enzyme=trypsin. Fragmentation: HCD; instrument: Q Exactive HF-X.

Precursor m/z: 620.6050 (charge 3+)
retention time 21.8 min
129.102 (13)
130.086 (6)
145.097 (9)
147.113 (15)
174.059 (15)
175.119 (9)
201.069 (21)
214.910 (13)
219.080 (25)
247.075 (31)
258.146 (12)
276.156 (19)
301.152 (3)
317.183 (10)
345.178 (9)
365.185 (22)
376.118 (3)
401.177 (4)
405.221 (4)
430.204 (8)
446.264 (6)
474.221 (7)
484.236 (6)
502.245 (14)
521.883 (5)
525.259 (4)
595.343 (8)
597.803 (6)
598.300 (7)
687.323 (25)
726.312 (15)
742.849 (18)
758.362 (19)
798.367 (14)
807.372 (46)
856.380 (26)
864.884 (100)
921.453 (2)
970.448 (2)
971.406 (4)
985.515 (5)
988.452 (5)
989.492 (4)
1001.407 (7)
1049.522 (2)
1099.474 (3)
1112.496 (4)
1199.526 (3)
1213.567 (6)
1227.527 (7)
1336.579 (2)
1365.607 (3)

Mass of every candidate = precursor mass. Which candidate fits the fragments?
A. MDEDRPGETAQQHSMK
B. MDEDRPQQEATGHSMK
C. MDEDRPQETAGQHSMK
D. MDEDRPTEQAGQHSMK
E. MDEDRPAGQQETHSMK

The answer is C, MDEDRPQETAGQHSMK.

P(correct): 0.99
Identified fragments:
m/z 129.10: y1-H2O
m/z 130.09: y1-NH3
m/z 147.11: y1
m/z 219.08: a2
m/z 247.08: b2
m/z 365.19: y3
m/z 376.12: b3
m/z 401.18: int(EDR)
m/z 430.20: y8++
m/z 484.24: y4-H2O
m/z 502.25: y4
m/z 687.32: y6
m/z 742.85: y13++
m/z 758.36: y7
m/z 798.37: y14-H2O++
m/z 807.37: y14++
m/z 864.88: y15++
m/z 970.45: y9-H2O
m/z 988.45: y9
m/z 1001.41: b8
m/z 1099.47: y10-NH3
m/z 1213.57: y11